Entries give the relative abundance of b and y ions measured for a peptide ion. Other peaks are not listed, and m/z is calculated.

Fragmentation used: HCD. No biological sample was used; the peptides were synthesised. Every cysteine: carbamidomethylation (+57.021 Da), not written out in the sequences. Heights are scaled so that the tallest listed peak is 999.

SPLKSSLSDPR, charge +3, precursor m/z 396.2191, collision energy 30
[175.119,140] y1
[185.092,50] b2
[272.172,999] y2
[298.176,20] b3
[426.271,10] b4
[474.231,80] y4
[513.303,20] b5
[600.335,30] b6
[674.347,20] y6
[761.379,50] y7

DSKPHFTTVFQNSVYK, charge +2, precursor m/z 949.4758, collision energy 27
[310.176,200] y2
[784.399,999] y13^2
[848.446,200] y14^2
[891.962,599] y15^2
[1186.610,300] y10
[1333.679,300] y11
[1567.790,500] y13
[1588.775,100] b14

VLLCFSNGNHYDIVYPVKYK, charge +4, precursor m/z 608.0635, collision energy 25
[147.113,91] y1
[213.160,726] b2
[310.176,30] y2
[317.700,182] y5^2
[326.244,121] b3
[399.231,121] y6^2
[438.271,30] y3
[505.308,30] y8^2
[537.340,30] y4
[599.637,61] y15^3
[634.392,605] y5
[648.660,212] y16^3
[702.003,575] y17^3
[710.819,303] b12^2
[739.698,999] y18^3
[767.361,242] b13^2
[777.393,151] y19^3
[797.456,272] y6
[816.896,91] b14^2
[855.436,91] y14^2
[896.524,61] y7
[898.952,272] y15^2
[972.486,515] y16^2
[1052.501,182] y17^2

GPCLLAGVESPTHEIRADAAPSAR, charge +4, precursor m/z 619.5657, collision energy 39
[155.081,350] b2
[175.119,440] y1
[215.624,30] y4^2
[246.156,30] y2
[315.112,929] b3
[333.188,20] y3
[428.196,140] b4
[430.241,240] y4
[431.893,130] y12^3
[457.744,50] y9^2
[465.576,40] y13^3
[497.927,140] y14^3
[501.278,90] y5
[514.286,440] y10^2
[526.938,100] y15^3
[541.280,60] b5
[569.952,20] y16^3
[572.315,849] y6
[578.807,230] y11^2
[612.317,40] b6
[621.982,40] y18^3
[645.661,20] y19^3
[647.337,390] y12^2
[660.324,20] b13^2
[669.339,70] b7
[687.342,80] y7
[697.860,280] y13^2
[746.387,999] y14^2
[758.379,140] y8
[768.407,30] b8
[781.388,120] b15^2
[789.903,899] y15^2
[854.424,749] y16^2
[859.438,10] b16^2
[897.450,70] b9
[903.958,80] y17^2
[914.480,20] y9
[932.469,370] y18^2
[967.988,300] y19^2
[1024.530,90] y20^2
[1027.564,20] y10

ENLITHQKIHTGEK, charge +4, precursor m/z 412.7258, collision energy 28
[147.113,80] y1
[217.616,20] y4^2
[244.093,30] b2
[276.155,10] y2
[286.145,40] y5^2
[333.177,50] y3
[342.687,20] y6^2
[359.865,210] y9^3
[393.547,999] y10^3
[406.735,20] y7^2
[431.242,400] y11^3
[434.225,110] y4
[468.937,190] y12^3
[470.764,60] y8^2
[506.951,10] y13^3
[539.294,210] y9^2
[571.283,80] y5
[589.817,290] y10^2
[646.359,70] y11^2
[684.367,40] y6
[812.462,30] y7
[940.521,30] y8

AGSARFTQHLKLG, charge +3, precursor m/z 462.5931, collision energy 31
[129.066,330] b2
[189.123,180] y2
[216.098,50] b3
[222.122,20] b5^2
[284.184,260] y5^2
[287.135,10] b4
[295.656,10] b6^2
[317.218,500] y3
[348.214,10] y6^2
[410.209,20] b8^2
[430.302,250] y4
[478.738,340] b9^2
[550.322,50] y9^2
[567.361,340] y5
[585.841,140] y10^2
[590.305,70] b6
[599.328,240] b11^2
[629.357,500] y11^2
[655.870,50] b12^2
[657.867,999] y12^2
[691.352,210] b7
[695.420,20] y6
[819.411,290] b8
[956.470,60] b9
[1069.554,20] b10

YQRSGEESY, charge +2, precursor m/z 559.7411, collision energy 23
[182.081,699] y1
[269.113,839] y2
[292.129,220] b2
[361.167,30] b6^2
[398.156,90] y3
[425.688,210] b7^2
[448.230,180] b3
[469.204,999] b8^2
[478.209,40] y8^2
[527.198,10] y4
[535.262,60] b4
[584.220,20] y5
[592.284,50] b5
[671.252,70] y6
[721.326,270] b6
[827.353,370] y7
[850.369,889] b7
[937.401,689] b8
[955.412,90] y8